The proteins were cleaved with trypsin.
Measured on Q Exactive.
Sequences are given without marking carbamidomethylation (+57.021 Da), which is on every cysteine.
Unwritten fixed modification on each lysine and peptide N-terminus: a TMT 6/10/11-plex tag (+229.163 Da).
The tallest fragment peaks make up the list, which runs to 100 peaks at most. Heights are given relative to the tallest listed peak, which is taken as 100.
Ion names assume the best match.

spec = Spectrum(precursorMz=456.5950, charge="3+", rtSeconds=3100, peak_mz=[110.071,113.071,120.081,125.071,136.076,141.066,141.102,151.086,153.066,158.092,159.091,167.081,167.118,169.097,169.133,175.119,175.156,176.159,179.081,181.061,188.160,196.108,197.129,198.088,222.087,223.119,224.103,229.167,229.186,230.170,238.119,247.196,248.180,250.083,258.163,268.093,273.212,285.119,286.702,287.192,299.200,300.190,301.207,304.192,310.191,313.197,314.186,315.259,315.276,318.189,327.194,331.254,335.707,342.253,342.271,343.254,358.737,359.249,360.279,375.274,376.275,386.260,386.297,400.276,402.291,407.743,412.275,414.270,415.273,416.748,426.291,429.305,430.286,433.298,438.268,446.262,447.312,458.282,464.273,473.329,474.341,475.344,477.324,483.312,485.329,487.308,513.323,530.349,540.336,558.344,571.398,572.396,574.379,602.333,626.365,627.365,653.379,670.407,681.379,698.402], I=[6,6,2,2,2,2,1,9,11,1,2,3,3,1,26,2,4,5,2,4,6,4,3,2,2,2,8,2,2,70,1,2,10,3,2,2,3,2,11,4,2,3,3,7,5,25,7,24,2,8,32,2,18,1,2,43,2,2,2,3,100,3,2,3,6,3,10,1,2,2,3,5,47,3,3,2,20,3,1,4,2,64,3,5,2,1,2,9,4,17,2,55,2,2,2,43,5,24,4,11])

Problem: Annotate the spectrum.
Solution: 376.28 (y1+); 475.34 (y2+); 572.40 (y3+); 286.70 (y3++); 343.25 (b1+); 430.29 (b2+); 558.34 (b3+); 359.25 (y1-NH3+); 464.27 (y7-H3PO4++); 412.28 (b2-H2O+); 540.34 (b3-H2O+); 627.37 (b4-H3PO4+); 698.40 (b5-H3PO4+); 315.26 (a1+); 402.29 (a2+); 530.35 (a3+); 141.10 (int(AP-CO)); 169.10 (int(AP)); 169.13 (int(PV-CO)); 197.13 (int(PV)); 230.17 (cleaved tag)

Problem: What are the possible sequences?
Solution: ISQS(ph)APVK, probability 99%

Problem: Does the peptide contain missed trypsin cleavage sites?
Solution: Zero missed sites.